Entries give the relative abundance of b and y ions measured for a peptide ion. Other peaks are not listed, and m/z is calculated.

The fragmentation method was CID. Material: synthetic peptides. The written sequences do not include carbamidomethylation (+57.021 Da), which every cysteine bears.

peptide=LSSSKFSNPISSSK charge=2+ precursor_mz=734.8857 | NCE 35
234.145 3 y2
288.155 1 b3
321.177 8 y3
375.187 3 b4
408.209 22 y4
426.217 1 b8^2
474.743 3 b9^2
483.748 2 y9^2
503.282 8 b5
521.293 3 y5
531.285 3 b10^2
547.796 10 y10^2
574.801 3 b11^2
591.312 14 y11^2
618.346 44 y6
634.828 39 y12^2
650.351 19 b6
661.833 21 b13^2
678.344 22 y13^2
819.421 56 y8
851.426 18 b8
948.479 7 b9
966.489 100 y9
1061.563 12 b10
1094.584 12 y10
1148.595 5 b11
1181.616 7 y11
1235.627 4 b12
1268.648 5 y12
1322.659 4 b13

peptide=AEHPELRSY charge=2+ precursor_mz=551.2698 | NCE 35
182.081 2 y1
269.113 1 y2
338.146 35 b3
339.166 4 b6^2
382.701 10 y6^2
417.217 4 b7^2
425.214 3 y3
451.230 84 y7^2
460.733 4 b8^2
515.751 2 y8^2
538.298 9 y4
564.241 3 b5
667.341 4 y5
677.325 2 b6
764.394 100 y6
901.453 4 y7

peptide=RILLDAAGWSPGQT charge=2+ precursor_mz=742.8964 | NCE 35
270.192 2 b2
383.277 3 b3
402.198 47 y4
489.230 61 y5
496.361 5 b4
542.301 2 b10^2
590.827 4 b11^2
611.388 7 b5
619.338 3 b12^2
675.310 6 y6
682.425 23 b6
683.367 71 b13^2
732.331 6 y7
753.462 19 b7
803.368 6 y8
810.483 6 b8
874.405 4 y9
989.432 3 y10
996.562 100 b9
1083.595 93 b10
1102.516 3 y11
1180.647 1 b11
1215.600 2 y12
1237.669 3 b12

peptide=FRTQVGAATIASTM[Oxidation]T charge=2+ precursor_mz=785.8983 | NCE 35
267.101 7 y2
304.177 4 b2
368.149 7 y3
416.227 1 b8^2
455.181 13 y4
466.751 1 b9^2
523.293 1 b10^2
526.218 26 y5
533.283 9 b4
558.812 2 b11^2
602.328 5 b12^2
632.352 31 b5
639.302 16 y6
652.852 15 b13^2
689.373 8 b6
712.364 7 y14^2
726.369 30 b14^2
740.349 19 y7
760.410 23 b7
811.387 8 y8
831.447 34 b8
882.424 4 y9
932.495 28 b9
939.445 16 y10
1038.514 9 y11
1045.579 100 b10
1116.616 68 b11
1203.648 21 b12
1267.620 6 y13
1304.696 20 b13

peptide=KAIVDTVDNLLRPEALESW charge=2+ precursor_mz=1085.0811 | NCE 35
412.292 5 b4
527.319 11 b5
534.256 1 y4
605.293 2 y5
628.366 4 b6
669.891 3 b12^2
727.435 8 b7
782.938 7 b14^2
818.457 11 b15^2
831.388 54 y7
842.462 25 b8
874.999 24 b16^2
939.520 53 b17^2
956.505 5 b9
983.036 40 b18^2
987.489 48 y8
1021.034 1 y18^2
1069.589 9 b10
1100.573 19 y9
1182.673 27 b11
1213.658 8 y10
1327.700 38 y11
1338.774 100 b12
1442.727 25 y12
1541.796 9 y13
1564.869 7 b14
1635.906 5 b15
1642.844 23 y14
1748.990 3 b16
1757.870 13 y15
1856.939 8 y16
1878.033 1 b17
1970.023 2 y17

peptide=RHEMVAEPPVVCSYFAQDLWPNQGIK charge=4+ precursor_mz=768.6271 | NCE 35
242.123 2 b6^3
277.629 2 b4^2
294.167 2 b2
317.218 5 y3
327.163 1 b5^2
328.690 9 y6^2
362.682 2 b6^2
415.885 2 b11^3
421.730 9 y7^2
423.210 3 b3
427.203 9 b7^2
445.277 2 y4
469.229 1 b12^3
475.729 7 b8^2
478.272 2 y8^2
498.239 3 b13^3
524.256 4 b9^2
535.785 1 y9^2
552.594 2 b14^3
554.250 4 b4
559.320 7 y5
573.790 14 b10^2
599.814 4 y10^2
601.617 5 b15^3
623.324 16 b11^2
625.296 6 b16^3
635.333 5 y11^2
653.319 10 b5
656.373 100 y6
667.982 9 b17^3
703.339 12 b12^2
706.324 31 b18^3
708.867 9 y12^2
724.356 7 b6
744.019 22 b19^3
746.855 19 b13^2
806.045 73 b20^3
828.387 7 b14^2
833.915 4 y14^2
838.396 2 b21^3
842.452 45 y7
853.398 24 b7
876.411 5 b22^3
901.921 9 b15^2
913.930 6 y15^2
919.097 12 b23^3
937.440 14 b16^2
938.104 19 b24^3
950.451 7 b8
955.536 7 y8
963.464 8 y16^2
972.467 3 y25^3
1001.469 10 b17^2
1012.999 2 y17^2
1047.504 11 b9
1058.983 50 b18^2
1061.525 7 y18^2
1070.563 6 y9
1110.051 8 y19^2
1115.525 67 b19^2
1146.572 1 b10
1174.573 3 y20^2
1208.564 22 b20^2
1210.091 20 y21^2
1378.141 2 b23^2
1389.667 1 y24^2
1406.652 3 b24^2

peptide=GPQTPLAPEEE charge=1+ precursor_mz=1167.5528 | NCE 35
384.188 3 b4
503.198 36 y4
574.235 18 y5
594.325 4 b6
665.362 85 b7
762.414 1 b8
784.372 100 y7
885.420 27 y8
891.457 11 b9
1013.479 2 y9
1020.500 26 b10
1110.531 1 y10